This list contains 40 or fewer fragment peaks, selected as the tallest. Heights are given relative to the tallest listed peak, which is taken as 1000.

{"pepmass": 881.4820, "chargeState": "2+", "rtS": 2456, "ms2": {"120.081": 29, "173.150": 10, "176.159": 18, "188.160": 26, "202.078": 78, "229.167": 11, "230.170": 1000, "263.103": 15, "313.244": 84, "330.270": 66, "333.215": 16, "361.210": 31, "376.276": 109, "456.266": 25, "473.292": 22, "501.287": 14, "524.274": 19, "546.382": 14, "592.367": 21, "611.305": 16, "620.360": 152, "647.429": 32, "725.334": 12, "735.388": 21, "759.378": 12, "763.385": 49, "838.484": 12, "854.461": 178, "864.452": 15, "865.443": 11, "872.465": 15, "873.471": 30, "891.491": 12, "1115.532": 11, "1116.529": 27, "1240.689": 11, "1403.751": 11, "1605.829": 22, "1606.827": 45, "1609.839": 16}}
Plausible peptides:
* [TMT6plex]-MYSFLEDTGIK[TMT6plex] (strong, 90%)
Mods: a TMT 6/10/11-plex tag on the N-terminus and a TMT 6/10/11-plex tag on K11 | Molecular formula: C75[13C]8H130N14[15N]2O23S | Error: +4.0 ppm | Intensity explained: 56% | Backbone bonds with an ion: 7 of 10 | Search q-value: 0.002 | Neutral mass: 1760.949 Da
Annotated peaks: 230.170 -> cleaved tag, 376.276 -> y1, 647.429 -> y4, 361.210 -> b1, 120.081 -> imm. F, 524.274 -> b2, 333.215 -> a1, 611.305 -> b3, 872.465 -> parent-H2O^2+, 546.382 -> y3, 891.491 -> y6, 1115.532 -> b7

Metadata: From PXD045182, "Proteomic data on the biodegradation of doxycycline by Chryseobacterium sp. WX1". The analysed material came from Chryseobacterium sp. P567. Recorded for this sample: strain: WX1; material: cells; time: 24 h; medium: doxycycline degradation medium. Digestion protease: trypsin. Mass spectrometer: Orbitrap Exploris 480. Fragmentation method: HCD.